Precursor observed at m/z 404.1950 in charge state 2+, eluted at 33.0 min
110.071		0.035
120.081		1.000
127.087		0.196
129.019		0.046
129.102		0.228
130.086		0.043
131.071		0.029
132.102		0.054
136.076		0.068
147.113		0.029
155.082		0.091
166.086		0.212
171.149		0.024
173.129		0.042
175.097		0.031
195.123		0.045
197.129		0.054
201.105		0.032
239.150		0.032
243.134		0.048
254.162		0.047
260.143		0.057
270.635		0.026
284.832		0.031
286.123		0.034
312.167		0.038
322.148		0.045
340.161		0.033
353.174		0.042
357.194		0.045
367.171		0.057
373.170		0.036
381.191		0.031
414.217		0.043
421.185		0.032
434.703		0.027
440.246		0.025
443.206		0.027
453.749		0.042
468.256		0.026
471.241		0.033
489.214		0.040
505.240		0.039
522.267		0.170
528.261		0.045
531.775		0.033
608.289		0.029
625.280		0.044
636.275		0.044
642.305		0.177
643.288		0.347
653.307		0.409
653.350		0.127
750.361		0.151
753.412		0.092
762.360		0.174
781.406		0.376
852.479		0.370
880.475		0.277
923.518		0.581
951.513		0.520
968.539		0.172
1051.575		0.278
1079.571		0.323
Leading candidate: GPMKGGNF (confidence 99%)
Modified residues: none | Formula: C35H54N10O10S | Error: +1.2 ppm | Share of listed intensity explained: 35% | Bonds covered: 7 of 7 | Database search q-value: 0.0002
Labelled peaks:
| m/z | ion |
|---|---|
| 166.086 | y1 |
| 522.267 | y5 |
| 653.307 | y6 |
| 750.361 | y7 |
| 155.082 | b2 |
| 286.123 | b3 |
| 414.217 | b4 |
| 471.241 | b5 |
| 528.261 | b6 |
| 642.305 | b7 |
| 505.240 | y5-NH3 |
| 636.275 | y6-NH3 |
| 367.171 | y7-NH3++ |
| 625.280 | b7-NH3 |
| 127.087 | a2 |
| 357.194 | internal PMK |
| 120.081 | imm F |

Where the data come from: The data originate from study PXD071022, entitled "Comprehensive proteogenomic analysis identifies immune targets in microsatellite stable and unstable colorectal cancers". Taxonomy: Homo sapiens. Sample details: material: primary tumor tissue (colon); clinical group: colorectal adenocarcinoma; extract: HLA class I peptides (W6/32 immunoprecipitation). These peptides were analyzed without prior protease digestion. Acquired on Orbitrap Ascend.